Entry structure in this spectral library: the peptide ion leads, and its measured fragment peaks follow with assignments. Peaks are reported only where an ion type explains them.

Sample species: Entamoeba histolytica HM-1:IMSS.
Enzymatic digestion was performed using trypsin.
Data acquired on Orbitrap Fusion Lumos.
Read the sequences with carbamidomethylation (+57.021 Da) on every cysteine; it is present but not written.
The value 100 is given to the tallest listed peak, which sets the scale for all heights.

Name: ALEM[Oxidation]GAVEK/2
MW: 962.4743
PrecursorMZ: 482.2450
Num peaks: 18
102.055 9 E immonium
129.102 19 y1-H2O
130.086 12 y1-NH3
147.113 26 y1
157.133 100 a2
185.128 27 b2
258.145 9 y2-H2O
276.102 5 internal-M[Oxidation]GA
276.156 13 y2
375.224 10 y3
405.145 3 internal-EM[Oxidation]GA
446.262 3 y4
503.283 24 y5
586.319 13 y6-CH4SO
650.317 21 y6
715.361 29 y7-CH4SO
761.347 12 y7-H2O
779.359 38 y7
How sure: firm, 99%

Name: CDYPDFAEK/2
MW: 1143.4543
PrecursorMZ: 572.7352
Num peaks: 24
120.081 33 F immonium
129.102 66 y1-H2O
130.086 27 y1-NH3
133.043 46 a1
136.076 100 Y immonium
147.113 63 y1
201.088 12 internal-AE
213.087 23 internal-PD
248.070 19 a2
258.144 11 y2-H2O
276.065 93 b2
276.155 12 y2
347.193 16 y3
353.674 10 y6(2+)
360.156 21 internal-PDF
411.134 6 a3
431.192 18 internal-PDFA
439.129 20 b3
494.261 28 y4
560.234 15 internal-PDFAE
609.288 18 y5
706.340 100 y6
869.402 37 y7
984.429 12 y8
How sure: firm, 99%

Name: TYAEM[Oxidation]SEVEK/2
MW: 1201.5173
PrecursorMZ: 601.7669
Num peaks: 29
129.102 8 y1-H2O
130.086 3 y1-NH3
136.076 17 Y immonium
147.113 8 y1
173.092 3 internal-AE-CO
201.087 3 internal-AE
207.112 3 internal-YA-CO
235.108 2 internal-YA
237.123 100 a2
258.145 5 y2-H2O
265.118 20 b2
276.156 5 y2
318.148 2 b3-H2O
336.155 5 b3
348.123 2 internal-AEM[Oxidation]
375.224 7 y3
435.156 2 internal-AEM[Oxidation]S
463.188 2 internal-M[Oxidation]SEV
469.710 2 y8(2+)
504.264 2 y4
551.242 2 y9(2+)
591.298 8 y5
674.335 5 y6-CH4SO
738.336 7 y6
803.378 8 y7-CH4SO
849.364 3 y7-H2O
867.374 8 y7
874.415 27 y8-CH4SO
938.413 31 y8
How sure: firm, 99%

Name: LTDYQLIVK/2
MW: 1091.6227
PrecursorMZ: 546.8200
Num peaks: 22
129.102 62 y1-H2O
130.086 35 y1-NH3
136.076 49 Y immonium
147.113 81 y1
187.144 100 a2
197.129 20 b2-H2O
215.139 49 b2
246.181 30 y2
312.156 13 b3-H2O
330.167 9 b3
359.265 25 y3
405.213 16 internal-YQL
407.156 54 internal-DYQ
472.350 22 y4
508.204 14 internal-TDYQ
518.298 8 internal-YQLI
520.240 55 internal-DYQL
600.407 19 y5
621.288 29 b5
763.471 49 y6
878.497 100 y7
979.545 73 y8
How sure: firm, 99%